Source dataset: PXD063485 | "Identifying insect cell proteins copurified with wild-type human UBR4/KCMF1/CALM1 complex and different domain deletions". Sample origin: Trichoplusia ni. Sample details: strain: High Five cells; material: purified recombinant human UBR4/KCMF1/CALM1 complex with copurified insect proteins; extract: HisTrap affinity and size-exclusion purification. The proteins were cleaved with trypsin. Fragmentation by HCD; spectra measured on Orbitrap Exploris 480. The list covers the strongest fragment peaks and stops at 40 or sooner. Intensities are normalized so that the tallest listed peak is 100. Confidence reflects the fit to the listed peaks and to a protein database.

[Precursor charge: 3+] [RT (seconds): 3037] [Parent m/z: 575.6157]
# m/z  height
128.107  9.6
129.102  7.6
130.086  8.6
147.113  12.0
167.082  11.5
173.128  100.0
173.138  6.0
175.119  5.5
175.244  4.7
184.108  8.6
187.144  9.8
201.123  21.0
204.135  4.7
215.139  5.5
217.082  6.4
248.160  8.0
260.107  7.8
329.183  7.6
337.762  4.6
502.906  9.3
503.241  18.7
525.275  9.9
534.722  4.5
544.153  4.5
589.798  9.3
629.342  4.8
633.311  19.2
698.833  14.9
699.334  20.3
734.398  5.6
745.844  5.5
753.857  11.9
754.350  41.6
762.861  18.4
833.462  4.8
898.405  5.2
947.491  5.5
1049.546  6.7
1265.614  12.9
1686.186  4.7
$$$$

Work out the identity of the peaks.
147.113: y1 +K, 248.160: y2 +T, 734.398: y6, 833.462: y7 +V, 1049.546: y9 +SE, 525.275: y9^2, 589.798: y10^2 +E, 1265.614: y11 +S, 633.311: y11^2, 698.833: y12^2 +M, 762.861: y13^2 +Q, 201.123: b2 +TV, 329.183: b3 +Q, 129.102: y1-H2O, 130.086: y1-NH3, 753.857: y13-H2O^2, 754.350: y13-NH3^2, 173.128: a2, 217.082: int(SE), 260.107: int(QM), 699.334: y12^2+i

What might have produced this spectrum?
TVQMSESEVRGLC[+57.0215]TK [0.99]

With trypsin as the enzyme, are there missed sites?
Uncut after R10; total 1.

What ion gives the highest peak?
That's a2 at m/z 173.128, in other words the first 2 residues (TV), charge 1+, minus CO.

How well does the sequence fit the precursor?
The expected m/z is 575.6150, making the error +1.1 ppm.

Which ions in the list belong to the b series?
b2 and b3.